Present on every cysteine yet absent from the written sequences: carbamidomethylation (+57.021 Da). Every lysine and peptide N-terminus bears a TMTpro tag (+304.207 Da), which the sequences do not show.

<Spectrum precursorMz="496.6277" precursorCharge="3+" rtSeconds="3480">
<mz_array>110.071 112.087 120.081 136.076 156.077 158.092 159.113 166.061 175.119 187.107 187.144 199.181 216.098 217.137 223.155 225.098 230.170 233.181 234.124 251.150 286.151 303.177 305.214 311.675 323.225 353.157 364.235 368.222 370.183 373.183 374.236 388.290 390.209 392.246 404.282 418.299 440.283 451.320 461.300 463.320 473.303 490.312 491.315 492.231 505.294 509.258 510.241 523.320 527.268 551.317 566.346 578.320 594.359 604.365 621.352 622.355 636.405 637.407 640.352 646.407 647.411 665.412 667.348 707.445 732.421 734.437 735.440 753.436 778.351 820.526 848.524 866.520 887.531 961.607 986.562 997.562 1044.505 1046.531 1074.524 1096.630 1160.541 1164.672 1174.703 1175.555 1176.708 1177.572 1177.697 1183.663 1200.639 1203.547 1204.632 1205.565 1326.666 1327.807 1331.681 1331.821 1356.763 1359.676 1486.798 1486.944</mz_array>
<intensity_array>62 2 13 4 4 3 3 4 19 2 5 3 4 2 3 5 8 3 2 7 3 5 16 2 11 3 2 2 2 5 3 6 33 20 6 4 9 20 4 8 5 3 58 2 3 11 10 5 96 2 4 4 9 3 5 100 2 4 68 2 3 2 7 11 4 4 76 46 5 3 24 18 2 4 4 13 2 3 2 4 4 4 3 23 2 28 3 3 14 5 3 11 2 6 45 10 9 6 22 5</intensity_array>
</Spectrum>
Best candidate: SVMLLLHSQR
Estimated confidence: very high
Mods: only the fixed ones | Theoretical neutral mass: 1486.8615 Da | Mass error: -0.1 ppm | Intensity explained: 65% | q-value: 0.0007 | Protein match: Teneurin transmembrane protein 1 (Tenm1, A0ABK0LR19) | Position in protein: 1926-1935 | Protein's organism: Rattus norvegicus | Observed mass: 1486.861 Da | Stretches of unproven order: none
Peak assignments:
mz,ion
110.07,imm(H)
112.09,imm(R-NH3)
158.09,y1-NH3
175.12,y1
216.10,internal SQ
223.16,internal LH-CO
225.10,internal HS
251.15,internal LH
286.15,y2-NH3
303.18,y2
305.21,intact tag
311.68,y5-H2O^2
353.16,internal HSQ
364.24,internal LLH
373.18,y3-NH3
390.21,y3
392.25,b1
463.32,a2
473.30,b2-H2O
491.32,b2
509.26,y4-H2O
510.24,y4-NH3
527.27,y4
594.36,a3
622.36,b3
640.35,y5
707.45,a4
735.44,b4
753.44,y6
820.53,a5
848.52,b5
866.52,y7
961.61,b6
997.56,y8
1096.63,y9

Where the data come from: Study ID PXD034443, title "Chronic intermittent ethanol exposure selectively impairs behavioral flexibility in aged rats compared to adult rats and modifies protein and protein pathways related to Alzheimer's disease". Origin (species): Rattus norvegicus. Experimental condition: material: hippocampus; time: young adult (8 weeks old at start); tmt mix: ethanol gavage and water gavage rats; fraction: 21. Digestion protease: trypsin. MS instrument: Q Exactive HF.